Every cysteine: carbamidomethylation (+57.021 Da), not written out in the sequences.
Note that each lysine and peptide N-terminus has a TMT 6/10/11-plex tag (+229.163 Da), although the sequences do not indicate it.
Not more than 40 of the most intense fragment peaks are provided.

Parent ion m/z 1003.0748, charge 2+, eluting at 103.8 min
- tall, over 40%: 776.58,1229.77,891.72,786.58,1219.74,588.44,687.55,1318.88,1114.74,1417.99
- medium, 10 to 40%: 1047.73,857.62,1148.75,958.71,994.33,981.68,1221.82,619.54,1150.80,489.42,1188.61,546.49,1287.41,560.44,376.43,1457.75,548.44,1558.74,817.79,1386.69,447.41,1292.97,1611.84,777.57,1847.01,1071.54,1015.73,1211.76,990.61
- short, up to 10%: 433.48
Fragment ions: 376.43 = y1; 433.48 = y2; 489.42 = b3; 546.49 = y3; 560.44 = a4; 588.44 = b4; 687.55 = b5; 776.58 = y5; 777.57 = y5 isotope; 786.58 = b6; 857.62 = b7; 891.72 = y6; 958.71 = b8; 990.61 = y7; 994.33 = precursor-H2O²⁺; 1015.73 = b9; 1047.73 = y8; 1114.74 = b10; 1148.75 = y9; 1211.76 = b11-H2O; 1219.74 = y10; 1229.77 = b11; 1318.88 = y11; 1417.99 = y12; 1611.84 = b15-H2O
Proposed sequence: AMGVVVATGVN[Deamidated]TEIGK
Confidence in the match: 99%
Modifications: deamidation on N11; Molecular formula: C82[13C]8H155N19[15N]2O27S; Calculated mass: 2004.1331 Da; Explained intensity: 79%; From protein: Sarcoplasmic/endoplasmic reticulum calcium ATPase 2 (Atp2a2, O55143); Organism: Mus musculus; Observed mass: 2004.135 Da; Order not shown by the fragments: A1-G3, T12-E13

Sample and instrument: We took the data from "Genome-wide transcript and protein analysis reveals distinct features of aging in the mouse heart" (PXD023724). The origin of the sample is Mus musculus. Whole hearts lysed in SDS buffer, reduced/alkylated, methanol/chloroform precipitated, Lys-C/trypsin digested, TMT 10-plex labelled, basic reversed-phase fractionated into 24 fractions, LC-MS/MS on Orbitrap Fusion. Sample details: strain: Diversity Outbred; material: heart; mixed in run: 10 mice of ages 6, 12 and 18 months, both sexes. Digestion of the proteins employed trypsin. MS/MS on Orbitrap Fusion, fragmentation by CID. Fragment masses are of low resolution, good to about 0.5 m/z.